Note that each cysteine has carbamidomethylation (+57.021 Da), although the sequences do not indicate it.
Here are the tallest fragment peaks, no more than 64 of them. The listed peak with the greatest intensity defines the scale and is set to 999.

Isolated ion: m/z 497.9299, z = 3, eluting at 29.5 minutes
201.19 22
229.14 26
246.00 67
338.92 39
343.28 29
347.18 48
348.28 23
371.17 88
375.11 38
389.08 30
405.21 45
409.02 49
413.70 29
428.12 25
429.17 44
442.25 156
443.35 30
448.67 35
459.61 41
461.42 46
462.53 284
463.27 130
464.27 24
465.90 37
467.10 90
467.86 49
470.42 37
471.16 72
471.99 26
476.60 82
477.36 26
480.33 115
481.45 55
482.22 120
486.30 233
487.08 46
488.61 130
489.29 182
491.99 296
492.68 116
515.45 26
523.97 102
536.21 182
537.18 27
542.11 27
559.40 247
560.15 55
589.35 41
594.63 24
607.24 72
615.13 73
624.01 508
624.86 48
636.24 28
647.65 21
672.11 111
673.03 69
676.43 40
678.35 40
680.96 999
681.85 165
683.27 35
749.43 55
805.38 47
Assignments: 462.53: y4, 676.43: y6 +TL, 523.97: y9 2+ +LKE, 624.01: y11 2+ +EA, 680.96: y12 2+ +N, 375.11: b3 +MNE, 672.11: y12-H2O 2+, 559.40: b5 or y10 2+, 491.99: p-H2O 3+
Putative peptide: MNEALKETLDSIK - 99%
Modifications: none; Precursor mass error: +1.9 ppm; Share of listed intensity explained: 43%; Backbone bonds with an ion: 6 of 12; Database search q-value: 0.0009

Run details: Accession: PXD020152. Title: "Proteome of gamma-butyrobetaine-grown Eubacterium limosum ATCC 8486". Species sampled: Eubacterium limosum. Protease: trypsin. The mass spectrometer used for acquisition was Orbitrap Fusion. Fragment m/z values are accurate only to about 0.5.